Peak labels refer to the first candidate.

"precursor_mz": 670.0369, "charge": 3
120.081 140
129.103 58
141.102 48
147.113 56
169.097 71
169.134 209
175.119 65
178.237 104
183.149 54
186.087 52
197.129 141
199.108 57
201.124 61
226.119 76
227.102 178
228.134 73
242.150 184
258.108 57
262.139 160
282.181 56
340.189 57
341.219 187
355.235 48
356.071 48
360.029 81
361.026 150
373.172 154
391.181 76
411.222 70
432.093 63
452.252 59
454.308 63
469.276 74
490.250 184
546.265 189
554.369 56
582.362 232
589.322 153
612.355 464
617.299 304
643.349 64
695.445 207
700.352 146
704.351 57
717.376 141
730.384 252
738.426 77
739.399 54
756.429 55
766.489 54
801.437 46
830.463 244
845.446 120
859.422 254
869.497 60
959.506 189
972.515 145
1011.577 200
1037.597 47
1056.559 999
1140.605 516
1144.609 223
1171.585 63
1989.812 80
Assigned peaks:
129.103: y1-H2O
147.113: y1
228.134: internal IGG
242.150: b2
258.108: internal AAD
262.139: y2
340.189: internal PEI
341.219: internal IQV
355.235: b3
373.172: y3-H2O
391.181: y3
452.252: b5-NH3
469.276: b5
490.250: y4
554.369: a6
582.362: b6
589.322: y5
695.445: b7
700.352: y6-NH3
717.376: y6
766.489: b8
830.463: y7
959.506: y8
1056.559: y9
1171.585: y10
Likeliest peptide: IQIGGLIAADPEIQVVEDK - confident, 99%
Precursor error: +0.0 ppm; Explained intensity: 44%; Backbone bonds with an ion: 16 of 18; Species: Trichoplusia ni; Measured neutral mass: 2007.089 Da; Order not shown by the fragments: I1-Q2

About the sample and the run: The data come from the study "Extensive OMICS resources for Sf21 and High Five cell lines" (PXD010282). The study covers Spodoptera frugiperda and Trichoplusia ni. Sample conditions: strain: High Five; material: cells; extract: tryptic peptides, high pH reversed-phase prefractionated; method: MaxQuant Andromeda peak list, HCD FTMS. For digestion, trypsin was used. Fragments with a clear isotope pattern were recalculated as singly charged ions.